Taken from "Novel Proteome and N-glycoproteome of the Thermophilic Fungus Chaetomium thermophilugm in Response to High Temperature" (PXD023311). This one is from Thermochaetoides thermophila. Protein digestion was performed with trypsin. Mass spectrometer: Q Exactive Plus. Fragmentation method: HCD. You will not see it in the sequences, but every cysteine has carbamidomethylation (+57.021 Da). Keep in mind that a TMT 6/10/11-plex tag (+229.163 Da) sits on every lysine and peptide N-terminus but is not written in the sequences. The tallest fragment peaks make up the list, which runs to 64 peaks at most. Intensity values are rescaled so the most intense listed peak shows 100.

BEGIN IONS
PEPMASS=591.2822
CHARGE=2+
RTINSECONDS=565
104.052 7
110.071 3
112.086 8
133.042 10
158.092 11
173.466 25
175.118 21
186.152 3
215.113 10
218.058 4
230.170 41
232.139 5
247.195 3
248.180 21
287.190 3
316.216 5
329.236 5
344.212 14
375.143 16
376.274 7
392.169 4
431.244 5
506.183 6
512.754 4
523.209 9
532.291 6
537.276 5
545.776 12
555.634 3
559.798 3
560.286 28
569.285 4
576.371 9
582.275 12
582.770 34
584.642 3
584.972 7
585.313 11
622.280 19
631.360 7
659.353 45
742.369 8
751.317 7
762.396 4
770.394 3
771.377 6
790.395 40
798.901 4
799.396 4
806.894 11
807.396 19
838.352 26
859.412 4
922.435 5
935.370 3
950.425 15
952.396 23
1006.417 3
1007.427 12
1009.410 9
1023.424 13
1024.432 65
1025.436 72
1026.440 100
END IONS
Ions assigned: y_1+ +R (175.118); y_2+ +G (232.139); y_3+ +C (392.169); y_4+ +M (523.209); y_5+ +V (622.280); y_6+ +E (751.317); y_7+ +S (838.352); b_1+ +N (344.212); b_2+ +S (431.244); b_3+ +E (560.286); b_4+ +V (659.353); b_5+ +M (790.395); b_6+ +C (950.425); y_1-NH3+ (158.092); y_2-NH3+ (215.113); y_3-NH3+ (375.143); y_4-NH3+ (506.183); a_1+ (316.216); a_3+ (532.291); a_4+ (631.360); a_5+ (762.396); a_6+ (922.435); p-H2O++ (582.275); p-NH3++ (582.770); Imm-M (104.052); Imm-R-NH3 (112.086); Imm-C(cam) (133.042); whole tag (230.170)
Matches:
1) NSEVMCGR, 99%
Modified residues: only the fixed ones
Monoisotopic mass: 1180.5532 Da
Share of listed intensity explained: 46%
Cleavages seen: 7 of 7
From protein: DNA-directed RNA polymerase subunit (CTHT_0045300, G0S9C1)
Residues: 656-663
Organism: Chaetomium thermophilum
Observed mass: 1180.550 Da
Order not shown by the fragments: none